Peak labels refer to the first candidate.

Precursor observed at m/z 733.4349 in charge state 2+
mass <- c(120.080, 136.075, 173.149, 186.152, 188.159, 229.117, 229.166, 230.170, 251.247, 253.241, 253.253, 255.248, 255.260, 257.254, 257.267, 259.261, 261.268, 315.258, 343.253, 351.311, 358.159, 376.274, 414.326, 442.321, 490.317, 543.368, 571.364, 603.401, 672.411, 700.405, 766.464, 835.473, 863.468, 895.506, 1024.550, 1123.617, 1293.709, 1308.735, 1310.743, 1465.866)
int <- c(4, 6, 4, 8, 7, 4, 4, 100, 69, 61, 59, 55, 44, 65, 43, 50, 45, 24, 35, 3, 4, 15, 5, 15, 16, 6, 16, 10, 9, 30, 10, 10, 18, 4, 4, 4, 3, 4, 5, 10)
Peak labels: imm(Y) (136.08); cleaved tag (230.17); a1 (315.26); b1 (343.25); int(VEE) (358.16); y1 (376.27); a2 (414.33); b2 (442.32); y2 (490.32); a3 (543.37); b3 (571.36); y3 (603.40); a4 (672.41); b4 (700.41); y4 (766.46); a5 (835.47); b5 (863.47); y5 (895.51); y6 (1024.55); y7 (1123.62); p (1465.87)
Call: [TMT6plex]-LVEEYLNK[TMT6plex]
ID confidence: near certain
Modifications: a TMT 6/10/11-plex tag on the N-terminus and a TMT 6/10/11-plex tag on K8
Precursor error: -2.8 ppm
Share of listed intensity explained: 39%
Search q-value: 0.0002
Observed mass: 1464.855 Da
Order not fixed by the main ion series: none

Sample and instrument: The sample originates from Mytilus galloprovincialis. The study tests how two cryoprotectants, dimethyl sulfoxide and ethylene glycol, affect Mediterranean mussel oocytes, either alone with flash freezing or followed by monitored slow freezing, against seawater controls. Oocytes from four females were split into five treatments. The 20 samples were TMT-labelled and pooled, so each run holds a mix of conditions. Sample conditions: material: oocytes; multiplexed conditions: seawater control, DMSO 1.5 M, ethylene glycol 1.5 M, each cryoprotectant with flash freezing or monitored slow freezing; fraction: 5. Protein cleavage by trypsin. Acquisition was done on LTQ Orbitrap Elite.